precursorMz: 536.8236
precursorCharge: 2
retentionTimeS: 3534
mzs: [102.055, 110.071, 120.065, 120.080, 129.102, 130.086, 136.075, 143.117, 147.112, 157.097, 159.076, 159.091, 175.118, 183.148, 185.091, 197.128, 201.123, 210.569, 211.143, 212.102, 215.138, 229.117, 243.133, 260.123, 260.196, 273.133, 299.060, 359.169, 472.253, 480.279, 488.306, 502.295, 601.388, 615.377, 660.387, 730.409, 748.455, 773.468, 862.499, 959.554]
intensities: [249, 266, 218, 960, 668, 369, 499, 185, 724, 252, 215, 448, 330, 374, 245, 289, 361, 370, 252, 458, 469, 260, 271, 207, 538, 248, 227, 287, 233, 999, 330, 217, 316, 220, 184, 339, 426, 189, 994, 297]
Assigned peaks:
ion	m/z
y1 +K	147.112
y2 +I	260.196
y4 +VE	488.306
y5 +I	601.388
y6 +F	748.455
y7 +N	862.499
y8 +P	959.554
y8^2+	480.279
b2 +LP	211.143
b4 +NF	472.253
y1-H2O	129.102
y1-NH3	130.086
a2	183.148
internal VE-CO	201.123
internal PN	212.102
internal EI-CO	215.138
internal VE	229.117
internal EI	243.133
internal PNF	359.169
E immonium	102.055
F immonium	120.080
Proposed peptide: LPNFIVEIK
Posterior probability: 0.99
Modified residues: none
Calculated mass: 1071.6328 Da
Precursor error: -0.2 ppm
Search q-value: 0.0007
Protein match: Splicing factor 3B subunit 3 (LOC116300585, A0A6P8I9Q4)
Location: 986-994
Residues whose order the peaks leave open: V6-E7

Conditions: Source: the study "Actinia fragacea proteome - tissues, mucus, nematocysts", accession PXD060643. The sample was sourced from Actinia fragacea. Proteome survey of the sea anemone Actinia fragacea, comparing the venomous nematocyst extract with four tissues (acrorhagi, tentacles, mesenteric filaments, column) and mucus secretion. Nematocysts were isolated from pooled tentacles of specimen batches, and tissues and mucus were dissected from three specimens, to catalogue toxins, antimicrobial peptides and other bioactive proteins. Experimental condition: extract: SDT buffer protein extract, trypsin digest. The digesting enzyme was trypsin. The peptide ions were fragmented by HCD; the mass spectrometer was Q Exactive HF.